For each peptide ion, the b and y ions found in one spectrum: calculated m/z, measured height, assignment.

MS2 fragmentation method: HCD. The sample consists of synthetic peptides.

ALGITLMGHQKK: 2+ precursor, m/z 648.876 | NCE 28
(147.113) 540 (y1+)
(185.128) 730 (b2+)
(242.150) 1000 (b3+)
(275.208) 120 (y2+)
(355.234) 260 (b4+)
(403.266) 110 (y3+)
(456.282) 230 (b5+)
(471.763) 80 (y8++)
(540.325) 70 (y4+)
(556.816) 210 (y10++)
(569.366) 60 (b6+)
(597.347) 520 (y5+)
(728.387) 480 (y6+)
(841.471) 330 (y7+)
(942.519) 780 (y8+)
(1112.625) 100 (y10+)

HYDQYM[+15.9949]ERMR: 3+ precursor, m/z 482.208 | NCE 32
(175.119) 296 (y1+)
(301.130) 556 (b2+)
(416.156) 148 (b3+)
(515.234) 407 (y7++)
(544.215) 296 (b4+)
(572.747) 407 (y8++)
(654.279) 1000 (y9++)
(707.278) 148 (b5+)

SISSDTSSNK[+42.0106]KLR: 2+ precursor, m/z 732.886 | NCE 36
(175.119) 150 (y1+)
(201.123) 460 (b2+)
(288.155) 100 (b3+)
(288.203) 140 (y2+)
(394.243) 20 (y6++)
(416.298) 100 (y3+)
(437.759) 60 (y7++)
(488.283) 130 (y8++)
(545.796) 120 (y9++)
(586.404) 90 (y4+)
(589.312) 150 (y10++)
(632.828) 330 (y11++)
(700.446) 150 (y5+)
(787.478) 300 (y6+)
(874.510) 560 (y7+)
(975.558) 520 (y8+)
(1090.585) 400 (y9+)
(1177.617) 360 (y10+)
(1264.649) 1000 (y11+)

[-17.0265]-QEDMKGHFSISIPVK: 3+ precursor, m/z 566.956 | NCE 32
(147.113) 640 (y1+)
(241.082) 120 (b2+)
(246.181) 130 (y2+)
(272.179) 20 (y5++)
(328.721) 10 (y6++)
(343.234) 1000 (y3+)
(356.109) 180 (b3+)
(405.166) 280 (b7++)
(445.771) 30 (y8++)
(456.318) 60 (y4+)
(478.700) 110 (b8++)
(487.149) 30 (b4+)
(514.300) 30 (y9++)
(522.216) 270 (b9++)
(542.811) 100 (y10++)
(543.350) 240 (y5+)
(578.758) 80 (b10++)
(606.859) 110 (y11++)
(622.274) 270 (b11++)
(656.434) 210 (y6+)
(672.266) 70 (b6+)
(672.379) 50 (y12++)
(678.816) 40 (b12++)
(727.343) 20 (b13++)
(729.892) 50 (y13++)
(743.466) 410 (y7+)
(794.414) 170 (y14++)
(809.325) 440 (b7+)
(890.535) 120 (y8+)
(956.393) 40 (b8+)
(1043.425) 30 (b9+)
(1084.615) 20 (y10+)
(1156.509) 20 (b10+)
(1243.541) 40 (b11+)
(1356.625) 40 (b12+)

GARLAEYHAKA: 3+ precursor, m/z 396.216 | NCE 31
(129.066) 50 (b2+)
(143.087) 30 (b3++)
(213.627) 330 (y4++)
(218.150) 260 (y2+)
(235.148) 50 (b5++)
(285.167) 270 (b3+)
(289.187) 310 (y3+)
(295.158) 300 (y5++)
(299.669) 30 (b6++)
(359.680) 20 (y6++)
(395.198) 20 (y7++)
(398.251) 180 (b4+)
(426.246) 370 (y4+)
(449.730) 320 (b8++)
(469.288) 490 (b5+)
(485.249) 150 (b9++)
(529.791) 30 (y9++)
(549.296) 90 (b10++)
(565.309) 20 (y10++)
(589.309) 110 (y5+)
(598.331) 1000 (b6+)
(718.352) 50 (y6+)
(761.394) 380 (b7+)
(789.389) 20 (y7+)
(898.453) 50 (b8+)
(969.490) 20 (b9+)